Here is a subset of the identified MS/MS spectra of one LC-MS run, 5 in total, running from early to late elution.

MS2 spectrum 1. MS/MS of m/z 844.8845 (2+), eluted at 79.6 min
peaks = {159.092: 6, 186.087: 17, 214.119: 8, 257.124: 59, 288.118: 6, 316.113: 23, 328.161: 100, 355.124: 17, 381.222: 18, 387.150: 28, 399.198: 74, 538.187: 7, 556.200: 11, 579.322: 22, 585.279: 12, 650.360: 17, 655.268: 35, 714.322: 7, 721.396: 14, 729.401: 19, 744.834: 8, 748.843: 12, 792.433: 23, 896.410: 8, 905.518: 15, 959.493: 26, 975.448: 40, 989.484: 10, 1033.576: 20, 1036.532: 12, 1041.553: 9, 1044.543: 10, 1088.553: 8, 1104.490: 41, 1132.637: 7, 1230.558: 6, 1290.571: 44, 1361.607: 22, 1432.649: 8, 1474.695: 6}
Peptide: [+43.0058]-AAAAAWEEPSSGNGTAR 0.90
Formula: C69H105N23O27
Bonds covered: 6 of 16
Protein match: Protein RCC2 (RCC2, Q9P258)
Order taken from the database: A1-A2, E8-R17
Fragment annotation:
159.092  imm(W)
186.087  b2
214.119  internal AAA
257.124  b3
328.161  b4
399.198  b5
585.279  b6
714.322  b7
975.448  y10
1104.490  y11
1290.571  y12
1361.607  y13
1432.649  y14

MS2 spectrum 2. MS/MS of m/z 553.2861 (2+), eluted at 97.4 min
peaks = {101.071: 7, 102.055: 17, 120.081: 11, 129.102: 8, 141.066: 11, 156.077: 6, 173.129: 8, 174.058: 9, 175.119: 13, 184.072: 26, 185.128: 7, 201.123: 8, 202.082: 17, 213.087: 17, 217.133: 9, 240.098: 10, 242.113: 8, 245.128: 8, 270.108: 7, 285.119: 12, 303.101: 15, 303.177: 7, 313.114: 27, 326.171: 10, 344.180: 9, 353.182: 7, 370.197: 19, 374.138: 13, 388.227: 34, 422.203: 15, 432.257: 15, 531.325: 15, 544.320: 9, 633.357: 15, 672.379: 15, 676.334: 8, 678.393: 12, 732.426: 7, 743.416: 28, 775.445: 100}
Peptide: [+43.0058]-GTEPFVTGVR 0.99
Formula: C48H76N14O16
Bonds covered: 6 of 9
Protein match: Protein transport protein Sec24C (SEC24C, P53992)
Order taken from the database: G1-T2, T7-V9
Fragment annotation:
102.055  imm(E)
120.081  imm(F)
173.129  internal VT-CO
175.119  y1
184.072  b2-H2O
201.123  internal VT
202.082  b2
217.133  internal PF-CO
245.128  internal PF
313.114  b3-H2O
388.227  y7++
432.257  y4
531.325  y5
678.393  y6
775.445  y7

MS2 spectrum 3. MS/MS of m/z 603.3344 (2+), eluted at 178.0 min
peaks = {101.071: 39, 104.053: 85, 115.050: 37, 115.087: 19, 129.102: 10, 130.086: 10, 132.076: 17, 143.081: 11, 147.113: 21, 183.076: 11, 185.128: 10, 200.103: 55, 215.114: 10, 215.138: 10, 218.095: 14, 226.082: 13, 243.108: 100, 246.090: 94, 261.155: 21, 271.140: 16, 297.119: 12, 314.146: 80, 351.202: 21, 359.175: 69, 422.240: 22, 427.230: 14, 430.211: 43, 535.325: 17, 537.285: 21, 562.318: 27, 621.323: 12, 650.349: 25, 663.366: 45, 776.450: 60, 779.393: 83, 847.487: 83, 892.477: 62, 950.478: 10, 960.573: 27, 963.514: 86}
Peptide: [+43.0058]-AKALEDLAGFK 0.90
Formula: C54H88N14O17
Bonds covered: 9 of 10
Protein match: Proliferation marker protein Ki-67 (MKI67, P46013)
Order taken from the database: G9-F10
Fragment annotation:
115.050  b1
129.102  y1-H2O
130.086  y1-NH3
147.113  y1
351.202  y3
422.240  y4
535.325  y5
650.349  y6
779.393  y7
892.477  y8
963.514  y9

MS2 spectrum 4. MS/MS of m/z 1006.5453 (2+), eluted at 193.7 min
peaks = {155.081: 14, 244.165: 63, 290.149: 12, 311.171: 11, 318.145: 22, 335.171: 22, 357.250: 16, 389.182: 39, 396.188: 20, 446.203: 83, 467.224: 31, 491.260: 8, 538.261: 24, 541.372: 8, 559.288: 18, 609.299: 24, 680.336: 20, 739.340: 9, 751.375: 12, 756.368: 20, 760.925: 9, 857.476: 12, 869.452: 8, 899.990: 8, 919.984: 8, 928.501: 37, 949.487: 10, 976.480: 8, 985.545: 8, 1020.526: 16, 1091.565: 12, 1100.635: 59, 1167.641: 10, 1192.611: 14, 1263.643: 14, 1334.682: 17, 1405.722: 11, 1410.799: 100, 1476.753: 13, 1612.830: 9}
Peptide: [+43.0058]-IGPYQPNVPVGIDYVIPK 0.90
Formula: C95H146N22O26
Bonds covered: 7 of 17
Protein match: Matrin-3 (MATR3, P43243)
Order taken from the database: Y4-Q5, P6-V8, P9-V15, P17-K18
Fragment annotation:
244.165  y2
311.171  b3
318.145  internal GPY
357.250  y3
389.182  internal PYQ
446.203  internal GPYQ
760.925  y14-H2O++
899.990  y16++
919.984  y17-NH3++
928.501  y17++
1100.635  y10
1410.799  y13

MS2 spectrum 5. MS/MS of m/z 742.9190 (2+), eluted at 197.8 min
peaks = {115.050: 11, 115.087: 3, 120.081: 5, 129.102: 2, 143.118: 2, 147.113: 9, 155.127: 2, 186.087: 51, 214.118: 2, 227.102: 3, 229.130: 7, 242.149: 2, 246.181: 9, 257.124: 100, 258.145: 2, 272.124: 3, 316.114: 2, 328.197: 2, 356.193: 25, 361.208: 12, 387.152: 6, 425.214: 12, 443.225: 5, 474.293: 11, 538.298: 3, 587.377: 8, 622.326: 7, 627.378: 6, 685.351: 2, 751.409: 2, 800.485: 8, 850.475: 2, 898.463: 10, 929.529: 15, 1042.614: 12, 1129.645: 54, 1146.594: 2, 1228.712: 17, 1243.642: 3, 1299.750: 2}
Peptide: [+43.0058]-AAAVSLENVLLDVK 0.99
Formula: C65H113N17O22
Bonds covered: 12 of 13
Order taken from the database: N8-V9
Fragment annotation:
115.050  b1
129.102  y1-H2O
147.113  y1
186.087  b2
214.118  internal NV
229.130  a3
242.149  internal AAV
246.181  y2
257.124  b3
258.145  internal AVS
328.197  a4
356.193  b4
361.208  y3
425.214  b5-H2O
443.225  b5
474.293  y4
538.298  b6-H2O
587.377  y5
685.351  b7
800.485  y7
898.463  b9
929.529  y8
1042.614  y9
1129.645  y10
1228.712  y11
1299.750  y12

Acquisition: The sample is from Homo sapiens. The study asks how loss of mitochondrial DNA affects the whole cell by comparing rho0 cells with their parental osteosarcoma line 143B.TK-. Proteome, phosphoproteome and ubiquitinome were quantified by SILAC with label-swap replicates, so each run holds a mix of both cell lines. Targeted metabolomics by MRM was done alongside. Conditions of this sample: material: cells; strain: 143B.TK- and its rho0 derivative (mixed); method: SILAC labelling, Q Exactive; silac mix: rho0 cells versus parental 143B.TK- cells. The proteins had been digested by trypsin. Fragmentation: HCD.